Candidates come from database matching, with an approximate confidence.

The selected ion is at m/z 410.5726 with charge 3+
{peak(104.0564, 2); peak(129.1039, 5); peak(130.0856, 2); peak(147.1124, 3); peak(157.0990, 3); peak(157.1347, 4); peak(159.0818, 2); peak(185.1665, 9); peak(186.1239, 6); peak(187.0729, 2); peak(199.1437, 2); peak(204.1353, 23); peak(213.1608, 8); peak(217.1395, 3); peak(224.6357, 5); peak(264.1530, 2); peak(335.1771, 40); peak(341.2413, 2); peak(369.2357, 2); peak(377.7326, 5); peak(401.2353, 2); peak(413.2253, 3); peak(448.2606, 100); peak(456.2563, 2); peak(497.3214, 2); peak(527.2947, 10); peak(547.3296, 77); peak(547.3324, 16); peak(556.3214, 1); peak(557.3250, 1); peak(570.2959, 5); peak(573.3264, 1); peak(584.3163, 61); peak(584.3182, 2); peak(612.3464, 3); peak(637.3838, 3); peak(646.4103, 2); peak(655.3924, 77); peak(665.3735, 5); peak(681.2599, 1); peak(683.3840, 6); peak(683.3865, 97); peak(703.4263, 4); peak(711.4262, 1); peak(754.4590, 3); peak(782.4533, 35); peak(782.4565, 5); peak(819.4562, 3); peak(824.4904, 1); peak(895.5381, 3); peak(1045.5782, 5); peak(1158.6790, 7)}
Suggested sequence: ALRGEGVVLMGK (confident)
Molecular formula: C53H96N16O15S
Monoisotopic mass: 1228.6962 Da
Mass error: -0.2 ppm
Intensity explained: 76%
Bond coverage: 9 of 11
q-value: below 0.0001
Precursor neutral mass: 1228.696 Da
Order not fixed by the main ion series: R3-E5
Marked peaks:
{peak(104.0564, 2) none; peak(129.1039, 5) y1-H2O; peak(130.0856, 2) y1-NH3; peak(147.1124, 3) y1; peak(157.0990, 3) internal GV; peak(157.1347, 4) a2; peak(159.0818, 2) none; peak(185.1665, 9) internal VL-CO; peak(186.1239, 6) y2-H2O; peak(187.0729, 2) internal GE; peak(199.1437, 2) internal VV; peak(204.1353, 23) y2; peak(213.1608, 8) internal VL; peak(217.1395, 3) none; peak(224.6357, 5) y4 2+; peak(264.1530, 2) b5 2+; peak(335.1771, 40) y3; peak(341.2413, 2) none; peak(369.2357, 2) none; peak(377.7326, 5) none; peak(401.2353, 2) none; peak(413.2253, 3) none; peak(448.2606, 100) y4; peak(456.2563, 2) internal LRGE; peak(497.3214, 2) none; peak(527.2947, 10) b5; peak(547.3296, 77) y5; peak(547.3324, 16) none; peak(556.3214, 1) a6; peak(557.3250, 1) none; peak(570.2959, 5) none; peak(573.3264, 1) none; peak(584.3163, 61) b6; peak(584.3182, 2) none; peak(612.3464, 3) none; peak(637.3838, 3) none; peak(646.4103, 2) none; peak(655.3924, 77) a7; peak(665.3735, 5) b7-H2O; peak(681.2599, 1) none; peak(683.3840, 6) b7; peak(683.3865, 97) none; peak(703.4263, 4) y7; peak(711.4262, 1) none; peak(754.4590, 3) a8; peak(782.4533, 35) b8; peak(782.4565, 5) none; peak(819.4562, 3) none; peak(824.4904, 1) none; peak(895.5381, 3) b9; peak(1045.5782, 5) y10; peak(1158.6790, 7) y11}

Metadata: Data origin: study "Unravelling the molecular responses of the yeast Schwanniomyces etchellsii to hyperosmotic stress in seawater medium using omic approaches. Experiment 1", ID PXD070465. The sample: organism: Schwanniomyces etchellsii; strain: CECT 11406; material: yeast cells. Protein digestion was performed with trypsin. Acquired on TripleTOF 6600+.